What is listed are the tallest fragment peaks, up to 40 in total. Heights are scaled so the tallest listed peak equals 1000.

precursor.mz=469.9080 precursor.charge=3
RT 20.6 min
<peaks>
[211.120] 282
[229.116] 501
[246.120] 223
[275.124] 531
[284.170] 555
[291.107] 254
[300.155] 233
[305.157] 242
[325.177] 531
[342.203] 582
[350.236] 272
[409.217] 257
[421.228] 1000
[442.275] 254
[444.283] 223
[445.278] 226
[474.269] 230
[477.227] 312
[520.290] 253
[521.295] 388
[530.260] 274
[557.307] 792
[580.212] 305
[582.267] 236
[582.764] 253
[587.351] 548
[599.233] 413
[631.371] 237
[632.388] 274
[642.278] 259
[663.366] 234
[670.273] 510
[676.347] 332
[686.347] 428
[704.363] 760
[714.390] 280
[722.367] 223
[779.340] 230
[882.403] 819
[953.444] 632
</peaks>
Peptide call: ILDIAC(+57.02)W(+15.99)VHHK
Chance of being right: 0.90
Mass error: -7.6 ppm
Explained intensity: 43%
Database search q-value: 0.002
Source protein: Cathepsin D (Ctsd, P18242)
Location: 112-122
Labelled peaks: 284.170: y2, 421.228: y3, 211.120: y3^2, 520.290: y4, 722.367: y5, 882.403: y6, 953.444: y7, 477.227: y7^2, 342.203: b3, 686.347: b6, 582.267: y9-H2O^2, 582.764: y9-NH3^2, 704.363: precursor^2, 300.155: int(DIA)

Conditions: Taxon: Mus musculus. Sample details: material: spleen macrophages; health: beta-thalassemia; genotype: Hbbth3/+ (heterozygous beta1/beta2 globin deletion). Proteolysis: trypsin. Instrument: timsTOF Pro 2.